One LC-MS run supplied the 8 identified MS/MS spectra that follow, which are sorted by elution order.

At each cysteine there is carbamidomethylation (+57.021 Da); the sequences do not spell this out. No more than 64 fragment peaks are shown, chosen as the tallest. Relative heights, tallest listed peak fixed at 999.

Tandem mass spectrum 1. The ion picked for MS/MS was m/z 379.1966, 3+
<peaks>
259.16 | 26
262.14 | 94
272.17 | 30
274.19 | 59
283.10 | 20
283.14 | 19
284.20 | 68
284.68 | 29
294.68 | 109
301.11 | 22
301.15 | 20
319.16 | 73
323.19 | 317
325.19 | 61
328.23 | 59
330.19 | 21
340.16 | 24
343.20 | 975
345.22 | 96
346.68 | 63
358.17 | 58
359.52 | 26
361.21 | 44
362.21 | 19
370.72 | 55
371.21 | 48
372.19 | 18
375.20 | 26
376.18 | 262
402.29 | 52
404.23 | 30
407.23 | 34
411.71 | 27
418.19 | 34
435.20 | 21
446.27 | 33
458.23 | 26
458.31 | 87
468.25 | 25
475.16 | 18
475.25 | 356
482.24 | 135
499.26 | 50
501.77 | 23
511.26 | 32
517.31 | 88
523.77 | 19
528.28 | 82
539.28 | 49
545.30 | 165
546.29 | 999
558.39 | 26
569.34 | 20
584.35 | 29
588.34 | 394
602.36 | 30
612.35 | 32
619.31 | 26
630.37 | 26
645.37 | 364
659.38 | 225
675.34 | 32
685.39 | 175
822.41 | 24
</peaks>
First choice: VTEM(ox)AAIASAR (0.85); alternatively anything else (0.15)
Labelled peaks:
<peaks>
259.16 | 26 "y5++"
262.14 | 94 "unknown"
272.17 | 30 "unknown"
274.19 | 59 "unknown"
283.10 | 20 "unknown"
283.14 | 19 "unknown"
284.20 | 68 "unknown"
284.68 | 29 "unknown"
294.68 | 109 "y6++"
301.11 | 22 "unknown"
301.15 | 20 "unknown"
319.16 | 73 "unknown"
323.19 | 317 "unknown"
325.19 | 61 "unknown"
328.23 | 59 "unknown"
330.19 | 21 "y7++"
340.16 | 24 "unknown"
343.20 | 975 "unknown"
345.22 | 96 "unknown"
346.68 | 63 "unknown"
358.17 | 58 "unknown"
359.52 | 26 "unknown"
361.21 | 44 "unknown"
362.21 | 19 "unknown"
370.72 | 55 "unknown"
371.21 | 48 "unknown"
372.19 | 18 "unknown"
375.20 | 26 "unknown"
376.18 | 262 "unknown"
402.29 | 52 "unknown"
404.23 | 30 "y4"
407.23 | 34 "unknown"
411.71 | 27 "unknown"
418.19 | 34 "unknown"
435.20 | 21 "unknown"
446.27 | 33 "unknown"
458.23 | 26 "unknown"
458.31 | 87 "unknown"
468.25 | 25 "unknown"
475.16 | 18 "unknown"
475.25 | 356 "unknown"
482.24 | 135 "unknown"
499.26 | 50 "unknown"
501.77 | 23 "unknown"
511.26 | 32 "unknown"
517.31 | 88 "y5"
523.77 | 19 "unknown"
528.28 | 82 "unknown"
539.28 | 49 "unknown"
545.30 | 165 "unknown"
546.29 | 999 "unknown"
558.39 | 26 "unknown"
569.34 | 20 "unknown"
584.35 | 29 "unknown"
588.34 | 394 "y6"
602.36 | 30 "unknown"
612.35 | 32 "unknown"
619.31 | 26 "unknown"
630.37 | 26 "unknown"
645.37 | 364 "unknown"
659.38 | 225 "y7"
675.34 | 32 "unknown"
685.39 | 175 "unknown"
822.41 | 24 "unknown"
</peaks>

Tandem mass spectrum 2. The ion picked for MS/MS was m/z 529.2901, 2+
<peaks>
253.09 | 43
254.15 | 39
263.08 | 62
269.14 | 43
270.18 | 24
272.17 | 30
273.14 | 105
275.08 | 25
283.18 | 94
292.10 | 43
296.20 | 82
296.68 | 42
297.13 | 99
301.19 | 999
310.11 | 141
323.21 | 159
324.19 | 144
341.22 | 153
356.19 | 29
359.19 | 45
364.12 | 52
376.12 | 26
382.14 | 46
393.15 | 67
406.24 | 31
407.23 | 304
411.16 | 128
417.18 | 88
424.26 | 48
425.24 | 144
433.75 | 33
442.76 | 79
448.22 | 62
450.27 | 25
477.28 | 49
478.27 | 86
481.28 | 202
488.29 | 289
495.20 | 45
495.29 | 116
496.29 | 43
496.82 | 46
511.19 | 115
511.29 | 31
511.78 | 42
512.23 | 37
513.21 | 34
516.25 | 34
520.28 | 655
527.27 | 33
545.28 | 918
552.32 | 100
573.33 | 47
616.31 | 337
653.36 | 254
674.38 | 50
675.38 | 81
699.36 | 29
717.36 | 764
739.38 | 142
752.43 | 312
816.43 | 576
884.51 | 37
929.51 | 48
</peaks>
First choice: QLVTAPM(ox)PGK (0.99)
Labelled peaks:
<peaks>
253.09 | 43 "unknown"
254.15 | 39 "unknown"
263.08 | 62 "unknown"
269.14 | 43 "unknown"
270.18 | 24 "unknown"
272.17 | 30 "unknown"
273.14 | 105 "y5++"
275.08 | 25 "unknown"
283.18 | 94 "y3-H2O"
292.10 | 43 "unknown"
296.20 | 82 "unknown"
296.68 | 42 "unknown"
297.13 | 99 "unknown"
301.19 | 999 "y3"
310.11 | 141 "unknown"
323.21 | 159 "b3-H2O"
324.19 | 144 "b3-NH3"
341.22 | 153 "b3"
356.19 | 29 "unknown"
359.19 | 45 "unknown"
364.12 | 52 "unknown"
376.12 | 26 "unknown"
382.14 | 46 "unknown"
393.15 | 67 "unknown"
406.24 | 31 "unknown"
407.23 | 304 "unknown"
411.16 | 128 "unknown"
417.18 | 88 "internal TAPM(ox)"
424.26 | 48 "b4-H2O"
425.24 | 144 "b4-NH3"
433.75 | 33 "unknown"
442.76 | 79 "unknown"
448.22 | 62 "y4"
450.27 | 25 "unknown"
477.28 | 49 "unknown"
478.27 | 86 "unknown"
481.28 | 202 "y5-CH4SO"
488.29 | 289 "unknown"
495.20 | 45 "unknown"
495.29 | 116 "b5-H2O"
496.29 | 43 "unknown"
496.82 | 46 "unknown"
511.19 | 115 "unknown"
511.29 | 31 "unknown"
511.78 | 42 "unknown"
512.23 | 37 "unknown"
513.21 | 34 "unknown"
516.25 | 34 "unknown"
520.28 | 655 "p-H2O++"
527.27 | 33 "unknown"
545.28 | 918 "y5"
552.32 | 100 "y6-CH4SO"
573.33 | 47 "unknown"
616.31 | 337 "y6"
653.36 | 254 "y7-CH4SO"
674.38 | 50 "unknown"
675.38 | 81 "unknown"
699.36 | 29 "y7-H2O"
717.36 | 764 "y7"
739.38 | 142 "b7-H2O"
752.43 | 312 "y8-CH4SO"
816.43 | 576 "y8"
884.51 | 37 "unknown"
929.51 | 48 "y9"
</peaks>

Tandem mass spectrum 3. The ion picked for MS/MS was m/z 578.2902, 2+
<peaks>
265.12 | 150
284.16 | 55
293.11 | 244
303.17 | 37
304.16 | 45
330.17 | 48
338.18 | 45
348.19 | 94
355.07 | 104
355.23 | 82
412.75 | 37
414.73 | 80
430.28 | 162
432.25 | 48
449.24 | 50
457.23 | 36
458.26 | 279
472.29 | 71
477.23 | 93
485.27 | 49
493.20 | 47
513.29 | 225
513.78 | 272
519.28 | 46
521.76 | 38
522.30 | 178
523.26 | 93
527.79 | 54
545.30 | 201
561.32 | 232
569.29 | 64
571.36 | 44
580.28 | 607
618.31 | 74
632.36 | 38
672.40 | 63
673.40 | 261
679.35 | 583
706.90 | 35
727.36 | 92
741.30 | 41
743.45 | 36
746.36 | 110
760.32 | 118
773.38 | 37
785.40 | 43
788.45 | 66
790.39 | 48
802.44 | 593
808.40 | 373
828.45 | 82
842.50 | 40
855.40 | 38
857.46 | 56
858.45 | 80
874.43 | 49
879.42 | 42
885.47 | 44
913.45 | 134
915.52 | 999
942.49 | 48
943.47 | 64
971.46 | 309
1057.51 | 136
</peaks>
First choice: ALYEVGGQYR (0.90)
Labelled peaks:
<peaks>
265.12 | 150 "unknown"
284.16 | 55 "unknown"
293.11 | 244 "unknown"
303.17 | 37 "unknown"
304.16 | 45 "unknown"
330.17 | 48 "unknown"
338.18 | 45 "y2"
348.19 | 94 "b3"
355.07 | 104 "unknown"
355.23 | 82 "unknown"
412.75 | 37 "unknown"
414.73 | 80 "unknown"
430.28 | 162 "unknown"
432.25 | 48 "unknown"
449.24 | 50 "a4"
457.23 | 36 "unknown"
458.26 | 279 "unknown"
472.29 | 71 "unknown"
477.23 | 93 "b4"
485.27 | 49 "unknown"
493.20 | 47 "unknown"
513.29 | 225 "unknown"
513.78 | 272 "unknown"
519.28 | 46 "unknown"
521.76 | 38 "unknown"
522.30 | 178 "unknown"
523.26 | 93 "y4"
527.79 | 54 "unknown"
545.30 | 201 "unknown"
561.32 | 232 "unknown"
569.29 | 64 "unknown"
571.36 | 44 "unknown"
580.28 | 607 "y5"
618.31 | 74 "unknown"
632.36 | 38 "unknown"
672.40 | 63 "unknown"
673.40 | 261 "unknown"
679.35 | 583 "y6"
706.90 | 35 "unknown"
727.36 | 92 "unknown"
741.30 | 41 "unknown"
743.45 | 36 "unknown"
746.36 | 110 "unknown"
760.32 | 118 "unknown"
773.38 | 37 "unknown"
785.40 | 43 "unknown"
788.45 | 66 "unknown"
790.39 | 48 "y7-H2O"
802.44 | 593 "unknown"
808.40 | 373 "y7"
828.45 | 82 "unknown"
842.50 | 40 "unknown"
855.40 | 38 "unknown"
857.46 | 56 "unknown"
858.45 | 80 "unknown"
874.43 | 49 "unknown"
879.42 | 42 "unknown"
885.47 | 44 "unknown"
913.45 | 134 "unknown"
915.52 | 999 "unknown"
942.49 | 48 "unknown"
943.47 | 64 "unknown"
971.46 | 309 "y8"
1057.51 | 136 "unknown"
</peaks>
Another precursor seems to contribute: LQIEKDALAR (2+, m/z 578.84): b3 355.23, y4 430.28, y5 545.30, y6 673.40, y7 802.44, y8 915.52

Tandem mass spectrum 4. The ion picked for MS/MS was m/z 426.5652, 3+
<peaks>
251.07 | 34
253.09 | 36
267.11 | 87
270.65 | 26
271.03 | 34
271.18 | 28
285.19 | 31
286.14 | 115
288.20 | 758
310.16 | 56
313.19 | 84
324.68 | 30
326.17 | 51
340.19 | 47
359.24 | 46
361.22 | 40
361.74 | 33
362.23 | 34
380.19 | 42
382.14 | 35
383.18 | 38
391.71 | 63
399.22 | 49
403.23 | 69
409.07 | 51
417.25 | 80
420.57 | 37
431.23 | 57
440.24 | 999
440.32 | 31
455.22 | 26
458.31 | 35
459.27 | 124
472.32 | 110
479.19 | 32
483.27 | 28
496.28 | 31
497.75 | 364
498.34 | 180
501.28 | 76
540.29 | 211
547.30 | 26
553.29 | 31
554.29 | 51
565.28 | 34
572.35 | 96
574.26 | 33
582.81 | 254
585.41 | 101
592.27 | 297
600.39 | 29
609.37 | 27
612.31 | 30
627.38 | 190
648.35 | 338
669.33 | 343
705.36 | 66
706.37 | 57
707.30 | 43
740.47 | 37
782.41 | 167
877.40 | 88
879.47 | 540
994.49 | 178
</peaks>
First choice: IGIDPLEHDIR (0.99)
Labelled peaks:
<peaks>
251.07 | 34 "unknown"
253.09 | 36 "internal HD"
267.11 | 87 "internal EH"
270.65 | 26 "y4++"
271.03 | 34 "unknown"
271.18 | 28 "y2-NH3"
285.19 | 31 "unknown"
286.14 | 115 "internal GID"
288.20 | 758 "y2"
310.16 | 56 "unknown"
313.19 | 84 "unknown"
324.68 | 30 "unknown"
326.17 | 51 "internal IDP"
340.19 | 47 "internal PLE"
359.24 | 46 "unknown"
361.22 | 40 "unknown"
361.74 | 33 "unknown"
362.23 | 34 "unknown"
380.19 | 42 "internal LEH"
382.14 | 35 "internal EHD"
383.18 | 38 "unknown"
391.71 | 63 "y6++"
399.22 | 49 "b4"
403.23 | 69 "y3"
409.07 | 51 "unknown"
417.25 | 80 "unknown"
420.57 | 37 "unknown"
431.23 | 57 "y7-H2O++"
440.24 | 999 "y7++"
440.32 | 31 "unknown"
455.22 | 26 "internal DPLE"
458.31 | 35 "unknown"
459.27 | 124 "unknown"
472.32 | 110 "unknown"
479.19 | 32 "unknown"
483.27 | 28 "unknown"
496.28 | 31 "b5"
497.75 | 364 "y8++"
498.34 | 180 "unknown"
501.28 | 76 "unknown"
540.29 | 211 "y4"
547.30 | 26 "unknown"
553.29 | 31 "unknown"
554.29 | 51 "y9++"
565.28 | 34 "unknown"
572.35 | 96 "unknown"
574.26 | 33 "unknown"
582.81 | 254 "y10++"
585.41 | 101 "unknown"
592.27 | 297 "internal PLEHD"
600.39 | 29 "unknown"
609.37 | 27 "unknown"
612.31 | 30 "unknown"
627.38 | 190 "unknown"
648.35 | 338 "unknown"
669.33 | 343 "y5"
705.36 | 66 "internal PLEHDI"
706.37 | 57 "unknown"
707.30 | 43 "unknown"
740.47 | 37 "unknown"
782.41 | 167 "y6"
877.40 | 88 "unknown"
879.47 | 540 "y7"
994.49 | 178 "y8"
</peaks>

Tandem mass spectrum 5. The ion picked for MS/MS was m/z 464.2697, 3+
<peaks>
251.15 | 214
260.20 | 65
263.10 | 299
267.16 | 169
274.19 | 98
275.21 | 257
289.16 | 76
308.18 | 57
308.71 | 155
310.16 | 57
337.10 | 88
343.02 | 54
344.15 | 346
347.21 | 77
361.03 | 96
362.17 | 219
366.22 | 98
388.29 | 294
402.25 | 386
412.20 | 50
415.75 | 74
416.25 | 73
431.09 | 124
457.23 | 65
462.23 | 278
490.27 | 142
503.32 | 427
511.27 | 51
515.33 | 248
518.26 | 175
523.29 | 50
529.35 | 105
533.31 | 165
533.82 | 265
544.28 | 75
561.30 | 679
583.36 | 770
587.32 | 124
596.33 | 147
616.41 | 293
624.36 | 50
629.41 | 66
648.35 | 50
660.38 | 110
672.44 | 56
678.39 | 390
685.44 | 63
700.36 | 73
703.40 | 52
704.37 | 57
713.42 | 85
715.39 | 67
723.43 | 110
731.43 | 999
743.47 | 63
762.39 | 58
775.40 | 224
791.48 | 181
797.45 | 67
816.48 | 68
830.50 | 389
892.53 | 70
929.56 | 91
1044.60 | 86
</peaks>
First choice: AKFDVVDLDLKK (0.99)
Labelled peaks:
<peaks>
251.15 | 214 "unknown"
260.20 | 65 "unknown"
263.10 | 299 "internal FD"
267.16 | 169 "unknown"
274.19 | 98 "unknown"
275.21 | 257 "y2"
289.16 | 76 "unknown"
308.18 | 57 "unknown"
308.71 | 155 "y5++"
310.16 | 57 "unknown"
337.10 | 88 "unknown"
343.02 | 54 "unknown"
344.15 | 346 "internal DLD"
347.21 | 77 "b3"
361.03 | 96 "unknown"
362.17 | 219 "internal FDV"
366.22 | 98 "y6++"
388.29 | 294 "y3"
402.25 | 386 "unknown"
412.20 | 50 "unknown"
415.75 | 74 "y7++"
416.25 | 73 "unknown"
431.09 | 124 "unknown"
457.23 | 65 "internal DLDL"
462.23 | 278 "b4"
490.27 | 142 "internal KFDV"
503.32 | 427 "y4"
511.27 | 51 "unknown"
515.33 | 248 "unknown"
518.26 | 175 "unknown"
523.29 | 50 "unknown"
529.35 | 105 "unknown"
533.31 | 165 "unknown"
533.82 | 265 "unknown"
544.28 | 75 "b5-NH3"
561.30 | 679 "b5"
583.36 | 770 "unknown"
587.32 | 124 "y10-H2O++"
596.33 | 147 "y10++"
616.41 | 293 "y5"
624.36 | 50 "unknown"
629.41 | 66 "unknown"
648.35 | 50 "unknown"
660.38 | 110 "b6"
672.44 | 56 "unknown"
678.39 | 390 "unknown"
685.44 | 63 "unknown"
700.36 | 73 "unknown"
703.40 | 52 "unknown"
704.37 | 57 "unknown"
713.42 | 85 "y6-H2O"
715.39 | 67 "unknown"
723.43 | 110 "unknown"
731.43 | 999 "y6"
743.47 | 63 "unknown"
762.39 | 58 "unknown"
775.40 | 224 "b7"
791.48 | 181 "unknown"
797.45 | 67 "unknown"
816.48 | 68 "unknown"
830.50 | 389 "y7"
892.53 | 70 "unknown"
929.56 | 91 "y8"
1044.60 | 86 "y9"
</peaks>

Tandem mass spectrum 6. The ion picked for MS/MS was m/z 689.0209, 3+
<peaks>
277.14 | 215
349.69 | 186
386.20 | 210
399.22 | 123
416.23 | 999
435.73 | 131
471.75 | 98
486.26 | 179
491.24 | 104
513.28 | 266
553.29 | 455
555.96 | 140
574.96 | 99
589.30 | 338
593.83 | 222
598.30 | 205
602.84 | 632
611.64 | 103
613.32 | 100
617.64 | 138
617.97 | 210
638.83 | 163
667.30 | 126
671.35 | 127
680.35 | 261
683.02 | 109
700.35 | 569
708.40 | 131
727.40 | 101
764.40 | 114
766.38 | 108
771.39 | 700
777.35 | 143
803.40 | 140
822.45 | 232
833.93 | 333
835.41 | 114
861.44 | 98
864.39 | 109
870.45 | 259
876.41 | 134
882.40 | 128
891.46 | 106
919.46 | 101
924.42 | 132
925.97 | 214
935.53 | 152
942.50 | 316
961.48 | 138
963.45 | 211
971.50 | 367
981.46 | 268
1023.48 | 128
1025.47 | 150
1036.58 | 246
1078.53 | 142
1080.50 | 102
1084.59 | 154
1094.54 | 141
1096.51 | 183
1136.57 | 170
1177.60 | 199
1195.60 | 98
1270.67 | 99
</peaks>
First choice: TLEGHEQSVLTVAFHPSGR (0.99)
Labelled peaks:
<peaks>
277.14 | 215 "y5++"
349.69 | 186 "unknown"
386.20 | 210 "y7++"
399.22 | 123 "unknown"
416.23 | 999 "y4"
435.73 | 131 "y8++"
471.75 | 98 "unknown"
486.26 | 179 "y9++"
491.24 | 104 "b9++"
513.28 | 266 "unknown"
553.29 | 455 "y5"
555.96 | 140 "unknown"
574.96 | 99 "unknown"
589.30 | 338 "b11-H2O++"
593.83 | 222 "unknown"
598.30 | 205 "b11++"
602.84 | 632 "unknown"
611.64 | 103 "unknown"
613.32 | 100 "unknown"
617.64 | 138 "y17+++"
617.97 | 210 "y17+++ isotope"
638.83 | 163 "b12-H2O++"
667.30 | 126 "b6"
671.35 | 127 "unknown"
680.35 | 261 "unknown"
683.02 | 109 "p-H2O+++"
700.35 | 569 "y6"
708.40 | 131 "unknown"
727.40 | 101 "unknown"
764.40 | 114 "y14++"
766.38 | 108 "unknown"
771.39 | 700 "y7"
777.35 | 143 "b7-H2O"
803.40 | 140 "unknown"
822.45 | 232 "unknown"
833.93 | 333 "unknown"
835.41 | 114 "unknown"
861.44 | 98 "y16++"
864.39 | 109 "b8-H2O"
870.45 | 259 "y8"
876.41 | 134 "unknown"
882.40 | 128 "b8"
891.46 | 106 "unknown"
919.46 | 101 "unknown"
924.42 | 132 "unknown"
925.97 | 214 "y17++"
935.53 | 152 "unknown"
942.50 | 316 "unknown"
961.48 | 138 "unknown"
963.45 | 211 "b9-H2O"
971.50 | 367 "y9"
981.46 | 268 "b9"
1023.48 | 128 "unknown"
1025.47 | 150 "unknown"
1036.58 | 246 "unknown"
1078.53 | 142 "unknown"
1080.50 | 102 "unknown"
1084.59 | 154 "y10"
1094.54 | 141 "b10"
1096.51 | 183 "unknown"
1136.57 | 170 "unknown"
1177.60 | 199 "b11-H2O"
1195.60 | 98 "b11"
1270.67 | 99 "y12"
</peaks>

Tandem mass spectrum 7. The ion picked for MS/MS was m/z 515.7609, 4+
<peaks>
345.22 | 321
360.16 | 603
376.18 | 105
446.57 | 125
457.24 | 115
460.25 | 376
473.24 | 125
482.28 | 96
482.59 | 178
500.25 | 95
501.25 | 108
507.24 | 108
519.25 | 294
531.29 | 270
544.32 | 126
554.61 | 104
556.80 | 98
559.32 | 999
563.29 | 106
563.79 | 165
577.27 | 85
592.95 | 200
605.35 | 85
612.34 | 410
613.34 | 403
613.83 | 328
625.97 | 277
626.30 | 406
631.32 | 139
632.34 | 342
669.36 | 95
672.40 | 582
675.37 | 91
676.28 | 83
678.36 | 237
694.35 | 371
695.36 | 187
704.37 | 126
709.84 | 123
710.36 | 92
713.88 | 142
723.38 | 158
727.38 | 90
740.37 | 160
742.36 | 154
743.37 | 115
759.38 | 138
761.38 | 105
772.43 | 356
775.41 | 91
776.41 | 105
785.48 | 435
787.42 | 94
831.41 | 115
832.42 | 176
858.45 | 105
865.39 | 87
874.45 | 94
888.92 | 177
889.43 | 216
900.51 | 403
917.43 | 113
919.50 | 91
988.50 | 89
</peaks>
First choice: AIVDDKHFFEVQEHFAK (0.90)
Labelled peaks:
<peaks>
345.22 | 321 "unknown"
360.16 | 603 "unknown"
376.18 | 105 "unknown"
446.57 | 125 "unknown"
457.24 | 115 "unknown"
460.25 | 376 "unknown"
473.24 | 125 "unknown"
482.28 | 96 "unknown"
482.59 | 178 "unknown"
500.25 | 95 "unknown"
501.25 | 108 "unknown"
507.24 | 108 "unknown"
519.25 | 294 "unknown"
531.29 | 270 "unknown"
544.32 | 126 "unknown"
554.61 | 104 "y13+++"
556.80 | 98 "unknown"
559.32 | 999 "unknown"
563.29 | 106 "unknown"
563.79 | 165 "unknown"
577.27 | 85 "unknown"
592.95 | 200 "y14+++"
605.35 | 85 "unknown"
612.34 | 410 "unknown"
613.34 | 403 "unknown"
613.83 | 328 "unknown"
625.97 | 277 "y15+++"
626.30 | 406 "y15+++ isotope"
631.32 | 139 "y5"
632.34 | 342 "unknown"
669.36 | 95 "unknown"
672.40 | 582 "unknown"
675.37 | 91 "unknown"
676.28 | 83 "unknown"
678.36 | 237 "unknown"
694.35 | 371 "unknown"
695.36 | 187 "unknown"
704.37 | 126 "unknown"
709.84 | 123 "y11++"
710.36 | 92 "unknown"
713.88 | 142 "unknown"
723.38 | 158 "unknown"
727.38 | 90 "unknown"
740.37 | 160 "unknown"
742.36 | 154 "y6-NH3"
743.37 | 115 "unknown"
759.38 | 138 "y6"
761.38 | 105 "b7-H2O"
772.43 | 356 "unknown"
775.41 | 91 "unknown"
776.41 | 105 "unknown"
785.48 | 435 "unknown"
787.42 | 94 "unknown"
831.41 | 115 "y13++"
832.42 | 176 "unknown"
858.45 | 105 "y7"
865.39 | 87 "unknown"
874.45 | 94 "unknown"
888.92 | 177 "y14++"
889.43 | 216 "y14++ isotope"
900.51 | 403 "unknown"
917.43 | 113 "unknown"
919.50 | 91 "unknown"
988.50 | 89 "unknown"
</peaks>
Another precursor seems to contribute: KFDAGIAEIISHYPPDRK (4+, m/z 515.03): b5 519.25, y5 612.34, b6 632.34, y6 775.41, b8 832.42

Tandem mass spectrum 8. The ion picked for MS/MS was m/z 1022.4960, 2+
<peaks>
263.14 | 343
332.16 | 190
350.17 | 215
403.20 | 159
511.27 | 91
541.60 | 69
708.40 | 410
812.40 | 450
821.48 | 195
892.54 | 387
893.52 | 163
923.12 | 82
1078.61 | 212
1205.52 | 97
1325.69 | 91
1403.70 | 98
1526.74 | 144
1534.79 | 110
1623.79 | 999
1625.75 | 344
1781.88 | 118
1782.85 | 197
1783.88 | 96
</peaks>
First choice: YVSAPSDDMWALGTVLYR (0.90)
Labelled peaks:
<peaks>
263.14 | 343 "b2"
332.16 | 190 "b3-H2O"
350.17 | 215 "b3"
403.20 | 159 "b4-H2O"
511.27 | 91 "unknown"
541.60 | 69 "unknown"
708.40 | 410 "y6"
812.40 | 450 "y14++"
821.48 | 195 "y7"
892.54 | 387 "y8"
893.52 | 163 "unknown"
923.12 | 82 "unknown"
1078.61 | 212 "y9"
1205.52 | 97 "unknown"
1325.69 | 91 "unknown"
1403.70 | 98 "unknown"
1526.74 | 144 "y13"
1534.79 | 110 "unknown"
1623.79 | 999 "y14"
1625.75 | 344 "unknown"
1781.88 | 118 "y16"
1782.85 | 197 "unknown"
1783.88 | 96 "unknown"
</peaks>

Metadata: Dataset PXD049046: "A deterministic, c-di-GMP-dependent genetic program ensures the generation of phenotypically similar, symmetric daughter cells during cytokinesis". The sample material stems from Myxococcus xanthus. Cells with biotin 100 µM and cephalexin 35 µg/ml for 4 h; RIPA lysis, streptavidin bead enrichment, on-bead trypsin digest, C18 desalting; nanoLC C18 40 min gradient, Orbitrap Exploris 480, data-dependent acquisition. Proteins were proteolysed with trypsin. Acquisition details: instrument Orbitrap Exploris 480, fragmentation HCD.